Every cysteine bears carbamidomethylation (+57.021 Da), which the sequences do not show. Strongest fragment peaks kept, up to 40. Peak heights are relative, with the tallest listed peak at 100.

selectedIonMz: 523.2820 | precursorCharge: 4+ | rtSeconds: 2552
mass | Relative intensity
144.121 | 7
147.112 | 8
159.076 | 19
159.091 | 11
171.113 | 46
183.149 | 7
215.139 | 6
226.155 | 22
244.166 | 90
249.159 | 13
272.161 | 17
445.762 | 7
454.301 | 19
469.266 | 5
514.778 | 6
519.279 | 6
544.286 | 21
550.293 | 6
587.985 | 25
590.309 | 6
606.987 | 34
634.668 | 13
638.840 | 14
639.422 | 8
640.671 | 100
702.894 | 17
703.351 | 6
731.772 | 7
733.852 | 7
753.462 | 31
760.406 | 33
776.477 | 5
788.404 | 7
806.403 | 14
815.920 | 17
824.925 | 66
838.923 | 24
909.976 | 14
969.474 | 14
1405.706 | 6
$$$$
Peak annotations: 147.11: y1, 244.17: y2, 454.30: y4, 753.46: y6, 445.76: y7^2, 638.84: y10^2, 702.89: y11^2, 760.41: y12^2, 824.93: y13^2, 550.29: y13^3, 587.99: y14^3, 909.98: y15^2, 606.99: y15^3, 640.67: y16^3, 171.11: b2, 272.16: b3, 226.16: y2-H2O, 815.92: y13-H2O^2, 159.08: int TG, 215.14: int IT, 159.09: immonium W
Match: GITGIEDKEAWHGK[+114.0429]PLPK
Confidence: likely, 75%
Competing matches: GITGIEDK[+114.0429]EAWHGKPLPK, unlikely, 25%
Same sequence; the site is what is uncertain.
From protein: Transketolase (Tkt, P40142) | Protein's organism: Mus musculus

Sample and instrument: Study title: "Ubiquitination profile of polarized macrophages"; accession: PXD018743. Origin (species): Mus musculus. Sample conditions: material: macrophages; treatment: lipopolysaccharide; extract: K-ε-GG ubiquitin remnant peptide enrichment. Digestion: trypsin. Instrument used: Q Exactive. Fragmentation used: HCD.